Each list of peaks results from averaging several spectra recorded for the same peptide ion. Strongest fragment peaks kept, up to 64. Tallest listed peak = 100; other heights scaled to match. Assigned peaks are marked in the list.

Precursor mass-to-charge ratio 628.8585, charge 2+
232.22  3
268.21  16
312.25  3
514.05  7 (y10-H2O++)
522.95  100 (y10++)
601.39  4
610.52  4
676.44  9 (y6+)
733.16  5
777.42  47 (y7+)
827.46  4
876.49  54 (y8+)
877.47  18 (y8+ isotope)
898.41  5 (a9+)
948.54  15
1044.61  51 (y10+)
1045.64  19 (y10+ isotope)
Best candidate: IVPAVTEDTLAK
Probability correct: 0.90
Close rivals: none
PTMs: none | Bond coverage: 4 of 11 | Protein: Uncharacterized oxidoreductase YdfI (ydfI, P77260) | Order taken from the database: I1-V2, P3-A4, E7-K12

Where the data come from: This one is from Escherichia coli. Fragmentation was done with HCD. Fragment m/z values are accurate only to about 0.5.